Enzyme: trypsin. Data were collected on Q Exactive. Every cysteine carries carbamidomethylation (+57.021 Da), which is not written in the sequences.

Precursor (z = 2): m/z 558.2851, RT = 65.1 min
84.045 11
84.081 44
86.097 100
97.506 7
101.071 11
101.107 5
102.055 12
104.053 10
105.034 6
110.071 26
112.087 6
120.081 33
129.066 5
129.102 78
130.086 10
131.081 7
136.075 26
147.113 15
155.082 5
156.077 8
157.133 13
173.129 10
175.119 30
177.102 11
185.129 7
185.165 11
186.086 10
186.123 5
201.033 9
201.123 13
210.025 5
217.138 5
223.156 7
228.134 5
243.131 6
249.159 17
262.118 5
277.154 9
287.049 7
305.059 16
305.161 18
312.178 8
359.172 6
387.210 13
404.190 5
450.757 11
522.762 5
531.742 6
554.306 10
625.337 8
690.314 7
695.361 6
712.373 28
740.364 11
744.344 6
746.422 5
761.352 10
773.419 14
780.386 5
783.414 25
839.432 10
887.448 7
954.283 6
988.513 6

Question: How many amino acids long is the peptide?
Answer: Number of residues: 11.

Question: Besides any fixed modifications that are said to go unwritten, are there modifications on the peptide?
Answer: Nope.

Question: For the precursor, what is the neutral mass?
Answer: Taking the proton mass 1.00728 off the m/z and then multiplying by 2 gives 1114.556 Da.

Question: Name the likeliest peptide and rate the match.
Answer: AGGFASALERH
Certainty: 99%

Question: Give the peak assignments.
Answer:
| m/z | ion |
|---|---|
| 156.077 | y1 |
| 312.178 | y2 |
| 554.306 | y4 |
| 625.337 | y5 |
| 712.373 | y6 |
| 783.414 | y7 |
| 522.762 | y10++ |
| 129.066 | b2 |
| 186.086 | b3 |
| 404.190 | b5 |
| 695.361 | y6-NH3 |
| 101.071 | a2 |
| 262.118 | int(GGF) |
| 84.045 | imm. E-H2O |
| 86.097 | imm. L/I |
| 102.055 | imm. E |
| 110.071 | imm. H |
| 112.087 | imm. R-NH3 |
| 120.081 | imm. F |

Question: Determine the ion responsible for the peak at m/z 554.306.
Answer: At m/z 554.306: y4, corresponding to the last 4 residues (LERH), charge 1+.